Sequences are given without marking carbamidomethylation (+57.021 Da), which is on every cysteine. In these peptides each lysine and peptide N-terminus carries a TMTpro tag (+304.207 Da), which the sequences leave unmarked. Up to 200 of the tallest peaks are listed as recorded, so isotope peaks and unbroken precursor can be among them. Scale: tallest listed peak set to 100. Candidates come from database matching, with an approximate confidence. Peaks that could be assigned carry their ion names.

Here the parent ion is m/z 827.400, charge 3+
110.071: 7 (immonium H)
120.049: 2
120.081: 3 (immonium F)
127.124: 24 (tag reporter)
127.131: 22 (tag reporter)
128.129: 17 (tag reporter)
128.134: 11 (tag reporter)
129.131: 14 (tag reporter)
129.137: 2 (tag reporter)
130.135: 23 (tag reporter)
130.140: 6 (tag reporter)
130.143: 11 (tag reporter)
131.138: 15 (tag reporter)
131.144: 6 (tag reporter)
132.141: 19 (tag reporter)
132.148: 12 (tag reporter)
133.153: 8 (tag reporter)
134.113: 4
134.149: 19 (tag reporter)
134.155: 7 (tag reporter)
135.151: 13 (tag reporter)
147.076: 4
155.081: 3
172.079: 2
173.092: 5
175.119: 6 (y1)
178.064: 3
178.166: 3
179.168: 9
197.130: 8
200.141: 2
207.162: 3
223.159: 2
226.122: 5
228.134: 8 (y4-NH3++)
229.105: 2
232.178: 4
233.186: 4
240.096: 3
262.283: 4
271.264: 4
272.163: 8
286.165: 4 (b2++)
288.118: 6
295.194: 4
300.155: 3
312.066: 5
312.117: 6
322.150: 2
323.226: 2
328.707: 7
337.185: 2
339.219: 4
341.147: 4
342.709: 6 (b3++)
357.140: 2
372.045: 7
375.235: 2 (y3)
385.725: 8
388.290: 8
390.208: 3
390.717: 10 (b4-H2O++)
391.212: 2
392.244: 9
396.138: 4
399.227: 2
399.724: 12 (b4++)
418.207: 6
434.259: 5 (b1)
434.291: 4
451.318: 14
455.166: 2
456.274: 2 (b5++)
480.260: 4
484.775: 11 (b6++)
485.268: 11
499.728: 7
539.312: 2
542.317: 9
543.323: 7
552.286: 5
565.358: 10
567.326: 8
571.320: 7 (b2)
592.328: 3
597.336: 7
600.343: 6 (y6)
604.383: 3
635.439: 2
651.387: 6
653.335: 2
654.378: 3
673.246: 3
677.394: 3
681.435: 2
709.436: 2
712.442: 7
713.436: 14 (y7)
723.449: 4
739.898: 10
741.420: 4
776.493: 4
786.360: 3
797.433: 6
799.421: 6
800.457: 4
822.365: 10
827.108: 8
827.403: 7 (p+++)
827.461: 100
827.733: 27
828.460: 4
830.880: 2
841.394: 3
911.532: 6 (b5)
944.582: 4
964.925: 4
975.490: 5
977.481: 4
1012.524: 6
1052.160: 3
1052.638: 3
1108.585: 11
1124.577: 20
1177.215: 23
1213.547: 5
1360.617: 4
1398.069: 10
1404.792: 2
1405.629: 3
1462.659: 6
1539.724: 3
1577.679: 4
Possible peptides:
1. EHINLGCDM(+15.99)DFDIAGPSIR [0.99]
Modifications: oxidation on M9
Chemical formula: C99[13C]7H167N27[15N]2O35S2
Bonds covered: 10 of 18
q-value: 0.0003
Residues the ladder does not order: C7-D12, A14-P16, S17-I18

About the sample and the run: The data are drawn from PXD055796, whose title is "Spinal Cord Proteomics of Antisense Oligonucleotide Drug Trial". Organism(s): Homo sapiens. Proteins were proteolysed with trypsin. Instrument: Orbitrap Astral, HCD.